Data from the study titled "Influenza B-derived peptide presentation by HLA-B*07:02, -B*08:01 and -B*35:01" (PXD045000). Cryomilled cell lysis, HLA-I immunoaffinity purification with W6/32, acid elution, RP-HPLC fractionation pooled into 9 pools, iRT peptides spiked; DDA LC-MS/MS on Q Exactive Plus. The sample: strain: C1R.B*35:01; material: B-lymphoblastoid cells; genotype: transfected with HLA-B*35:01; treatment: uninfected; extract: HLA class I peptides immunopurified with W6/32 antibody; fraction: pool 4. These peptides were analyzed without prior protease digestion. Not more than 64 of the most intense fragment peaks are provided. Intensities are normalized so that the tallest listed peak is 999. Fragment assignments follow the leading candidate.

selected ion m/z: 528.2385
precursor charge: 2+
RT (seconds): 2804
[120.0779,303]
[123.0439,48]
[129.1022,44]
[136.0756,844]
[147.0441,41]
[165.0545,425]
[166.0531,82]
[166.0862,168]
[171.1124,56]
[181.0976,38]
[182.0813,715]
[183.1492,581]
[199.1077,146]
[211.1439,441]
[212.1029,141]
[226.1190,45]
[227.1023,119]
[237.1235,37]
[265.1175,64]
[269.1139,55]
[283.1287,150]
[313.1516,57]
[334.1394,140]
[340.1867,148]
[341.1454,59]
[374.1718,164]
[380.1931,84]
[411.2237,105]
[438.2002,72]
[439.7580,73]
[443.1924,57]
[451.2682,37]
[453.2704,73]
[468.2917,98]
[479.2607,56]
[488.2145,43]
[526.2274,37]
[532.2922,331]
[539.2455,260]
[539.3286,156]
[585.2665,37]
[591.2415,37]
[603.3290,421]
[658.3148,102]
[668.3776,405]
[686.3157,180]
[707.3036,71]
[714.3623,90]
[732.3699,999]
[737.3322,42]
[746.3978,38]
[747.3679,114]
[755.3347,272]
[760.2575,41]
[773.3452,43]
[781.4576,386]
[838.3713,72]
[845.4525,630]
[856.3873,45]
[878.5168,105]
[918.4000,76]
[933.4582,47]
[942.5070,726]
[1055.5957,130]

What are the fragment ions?
182.0813 y1+; 283.1287 y2+; 199.1077 b2+; 313.1516 b3+; 539.2455 b5+; 686.3157 b6+; 773.3452 b7+; 265.1175 y2-H2O+; 181.0976 b2-H2O+; 755.3347 b7-H2O+; 856.3873 b8-H2O+; 171.1124 a2+; 658.3148 a6+; 341.1454 internal-NPE; 374.1718 internal-PEF; 438.2002 internal-PNPE; 488.2145 internal-NPEF; 585.2665 internal-PNPEF; 136.0756 immonium Y

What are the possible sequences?
TPNPEFSTY
Conf.: 99%
Lower-ranked matches: -
Probable second peptide in the scan: LPIEAPIRM[Oxidation], 2+, precursor 528.30. Ions: 166.0531 y1+; 211.1439 b2+; 453.2704 b4+; 532.2922 y4+; 603.3290 y5+; 732.3699 y6+; 845.4525 y7+; 942.5070 y8+